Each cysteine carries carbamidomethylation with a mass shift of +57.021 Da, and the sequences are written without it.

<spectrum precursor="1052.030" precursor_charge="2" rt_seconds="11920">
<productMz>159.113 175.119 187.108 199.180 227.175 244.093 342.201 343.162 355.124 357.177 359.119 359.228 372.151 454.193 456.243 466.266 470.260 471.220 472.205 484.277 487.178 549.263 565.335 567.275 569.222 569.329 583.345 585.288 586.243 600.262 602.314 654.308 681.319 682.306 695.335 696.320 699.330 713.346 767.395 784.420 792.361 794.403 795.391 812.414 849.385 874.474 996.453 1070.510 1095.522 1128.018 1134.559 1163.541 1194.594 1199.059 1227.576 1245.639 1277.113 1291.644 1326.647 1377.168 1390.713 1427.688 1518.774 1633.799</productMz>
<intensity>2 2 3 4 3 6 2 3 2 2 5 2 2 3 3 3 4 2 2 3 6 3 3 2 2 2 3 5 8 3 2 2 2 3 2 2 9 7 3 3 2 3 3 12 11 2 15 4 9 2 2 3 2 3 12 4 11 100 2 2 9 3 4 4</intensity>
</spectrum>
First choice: LIDQDQVPVVFGGWTSAS[Formyl]R (less likely, 35%); LIDQDQVPVVFGGWTS[Formyl]ASR (less likely, 35%); LIDQDQVPVVFGGWT[Formyl]SASR (less likely, 20%)
Same sequence; the site is what is uncertain.
Precursor neutral mass: 2102.045 Da
Marked peaks, assuming the first: 175.119: y1; 549.263: y5; 792.361: y7; 849.385: y8; 996.453: y9; 1095.522: y10; 1194.594: y11; 1291.644: y12; 1390.713: y13; 1518.774: y14; 1633.799: y15; 227.175: b2; 342.201: b3; 470.260: b4; 585.288: b5; 713.346: b6; 812.414: b7; 567.275: b5-H2O; 695.335: b6-H2O; 696.320: b6-NH3; 794.403: b7-H2O; 795.391: b7-NH3; 199.180: a2; 784.420: a7; 244.093: internal-DQ; 343.162: internal-DQV; 357.177: internal-IDQ; 359.119: internal-DQD; 372.151: internal-QDQ; 471.220: internal-QDQV; 472.205: internal-IDQD; 487.178: internal-DQDQ

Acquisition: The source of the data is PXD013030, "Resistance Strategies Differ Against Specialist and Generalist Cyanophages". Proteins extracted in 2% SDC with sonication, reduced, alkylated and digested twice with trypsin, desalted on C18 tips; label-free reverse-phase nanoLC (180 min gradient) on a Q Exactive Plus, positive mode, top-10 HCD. Sample conditions: organism: Synechococcus; treatment: cyanophage infection. Digestion: trypsin. Spectra were acquired by HCD fragmentation.